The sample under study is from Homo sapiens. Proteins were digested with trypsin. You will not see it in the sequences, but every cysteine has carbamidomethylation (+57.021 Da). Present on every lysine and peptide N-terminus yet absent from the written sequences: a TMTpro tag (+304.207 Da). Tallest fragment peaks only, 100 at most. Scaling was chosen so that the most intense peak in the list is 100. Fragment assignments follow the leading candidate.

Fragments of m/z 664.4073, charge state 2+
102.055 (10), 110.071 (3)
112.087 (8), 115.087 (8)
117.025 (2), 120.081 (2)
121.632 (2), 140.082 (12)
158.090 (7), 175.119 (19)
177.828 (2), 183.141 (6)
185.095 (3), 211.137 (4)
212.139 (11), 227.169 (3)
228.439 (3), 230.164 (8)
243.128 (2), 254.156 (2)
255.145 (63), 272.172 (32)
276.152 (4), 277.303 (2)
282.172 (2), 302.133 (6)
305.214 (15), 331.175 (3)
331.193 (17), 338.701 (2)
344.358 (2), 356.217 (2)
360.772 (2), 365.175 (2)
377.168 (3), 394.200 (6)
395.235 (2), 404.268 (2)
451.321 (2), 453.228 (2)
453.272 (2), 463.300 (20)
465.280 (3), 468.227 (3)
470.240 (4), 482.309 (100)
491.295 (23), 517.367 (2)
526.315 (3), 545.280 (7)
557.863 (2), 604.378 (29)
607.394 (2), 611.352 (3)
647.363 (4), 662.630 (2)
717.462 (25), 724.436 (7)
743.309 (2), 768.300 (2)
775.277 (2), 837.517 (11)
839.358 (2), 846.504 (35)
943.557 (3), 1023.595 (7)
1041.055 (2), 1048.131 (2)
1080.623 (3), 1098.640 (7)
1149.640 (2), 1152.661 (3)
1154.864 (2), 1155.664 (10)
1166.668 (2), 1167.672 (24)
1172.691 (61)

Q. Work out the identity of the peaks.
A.
  175.119 y1 +R
  272.172 y2 +P
  482.309 y4 +PI
  611.352 y5 +E
  724.436 y6 +L
  837.517 y7 +L
  491.295 b1 +W
  604.378 b2 +L
  717.462 b3 +L
  846.504 b4 +E
  943.557 b5 +P
  158.090 y1-NH3
  255.145 y2-NH3
  465.280 y4-NH3
  463.300 a1
  356.217 LLE internal
  453.272 LLEP internal
  102.055 immonium E
  112.087 immonium R-NH3
  305.214 intact tag

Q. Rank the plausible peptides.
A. WLLEPIPR
Certainty: secure

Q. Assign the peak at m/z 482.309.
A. The annotation at m/z 482.309 is y4, which stands for the last 4 residues (PIPR), charge 1+.